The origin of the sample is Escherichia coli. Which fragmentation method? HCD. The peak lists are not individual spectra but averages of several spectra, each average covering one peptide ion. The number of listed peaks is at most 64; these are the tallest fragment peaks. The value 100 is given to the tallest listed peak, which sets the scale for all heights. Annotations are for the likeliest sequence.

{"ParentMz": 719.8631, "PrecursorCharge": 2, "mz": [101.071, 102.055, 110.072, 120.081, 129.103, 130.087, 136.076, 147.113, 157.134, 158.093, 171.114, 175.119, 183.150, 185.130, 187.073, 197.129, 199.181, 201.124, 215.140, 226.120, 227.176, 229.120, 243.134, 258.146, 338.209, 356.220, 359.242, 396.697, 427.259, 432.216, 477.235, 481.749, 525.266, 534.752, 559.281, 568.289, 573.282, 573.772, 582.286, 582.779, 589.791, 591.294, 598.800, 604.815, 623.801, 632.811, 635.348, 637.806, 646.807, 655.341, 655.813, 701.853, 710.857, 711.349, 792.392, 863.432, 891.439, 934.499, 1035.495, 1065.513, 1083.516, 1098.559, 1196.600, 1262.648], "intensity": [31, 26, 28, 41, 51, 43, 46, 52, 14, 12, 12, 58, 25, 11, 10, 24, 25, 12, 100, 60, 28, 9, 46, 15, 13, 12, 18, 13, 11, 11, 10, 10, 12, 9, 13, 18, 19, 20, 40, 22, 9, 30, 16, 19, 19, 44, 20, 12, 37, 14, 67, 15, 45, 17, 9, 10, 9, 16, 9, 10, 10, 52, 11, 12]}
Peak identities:
| m/z | ion |
|---|---|
| 147.113 | y1 |
| 477.235 | y4 |
| 1083.516 | y10 |
| 1196.600 | y11 |
| 598.800 | y11++ |
| 655.341 | y12++ |
| 243.134 | b2 |
| 356.220 | b3 |
| 427.259 | b4 |
| 792.392 | b7 |
| 863.432 | b8 |
| 129.103 | y1-H2O |
| 130.087 | y1-NH3 |
| 258.146 | y2-H2O |
| 559.281 | y5-NH3 |
| 1065.513 | y10-H2O |
| 589.791 | y11-H2O++ |
| 338.209 | b3-H2O |
| 102.055 | a1 |
| 215.140 | a2 |
| 710.857 | precursor-H2O++ |
| 711.349 | precursor-NH3++ |
Proposed peptide: EILAVVEAVSNEK plus a potassium ion in place of a proton (+37.956 Da), site not determined
Assignment confidence: high
Competing matches: n/a
Protein's organism: Escherichia coli